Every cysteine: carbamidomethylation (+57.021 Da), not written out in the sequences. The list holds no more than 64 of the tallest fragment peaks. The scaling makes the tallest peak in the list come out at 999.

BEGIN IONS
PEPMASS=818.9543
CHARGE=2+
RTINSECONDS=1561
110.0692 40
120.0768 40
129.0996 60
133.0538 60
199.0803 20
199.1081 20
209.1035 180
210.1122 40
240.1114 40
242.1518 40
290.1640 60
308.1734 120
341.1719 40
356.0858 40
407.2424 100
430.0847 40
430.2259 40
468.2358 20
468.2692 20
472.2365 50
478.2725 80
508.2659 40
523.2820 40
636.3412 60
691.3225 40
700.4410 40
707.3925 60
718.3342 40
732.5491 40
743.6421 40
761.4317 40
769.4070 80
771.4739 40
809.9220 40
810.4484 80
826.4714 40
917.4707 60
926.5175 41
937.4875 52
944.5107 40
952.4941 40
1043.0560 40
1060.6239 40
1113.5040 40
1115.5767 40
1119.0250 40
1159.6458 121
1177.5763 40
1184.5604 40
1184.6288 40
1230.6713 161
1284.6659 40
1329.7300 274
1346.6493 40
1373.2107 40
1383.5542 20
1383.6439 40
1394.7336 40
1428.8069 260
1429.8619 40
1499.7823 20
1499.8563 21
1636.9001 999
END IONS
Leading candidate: HAVVASATEAAEVLLR
Probability: 0.99
Could also be: none close
Modified residues: none | Formula: C71H121N21O23 | Share of listed intensity explained: 59% | Bonds covered: 8 of 15 | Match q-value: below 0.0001 | Residues whose order the peaks leave open: S6-A7, T8-E9, A11-R16
Fragment annotation: 110.0692 = immonium H, 209.1035 = b2, 290.1640 = b3-18, 308.1734 = b3, 407.2424 = b4, 478.2725 = b5, 636.3412 = b7, 700.4410 = y6, 771.4739 = y7, 810.4484 = precursor-17^2, 937.4875 = b10, 1159.6458 = y11, 1230.6713 = y12, 1329.7300 = y13, 1428.8069 = y14, 1499.8563 = y15, 1636.9001 = precursor

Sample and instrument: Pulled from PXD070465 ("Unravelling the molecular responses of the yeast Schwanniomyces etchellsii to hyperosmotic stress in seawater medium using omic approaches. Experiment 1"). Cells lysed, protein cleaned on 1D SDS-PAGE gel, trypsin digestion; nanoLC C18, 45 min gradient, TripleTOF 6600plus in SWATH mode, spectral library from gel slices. Conditions of this sample: organism: Schwanniomyces etchellsii; strain: CECT 11406; material: yeast cells. The protein sample was treated with trypsin for digestion. MS instrument: TripleTOF 6600+.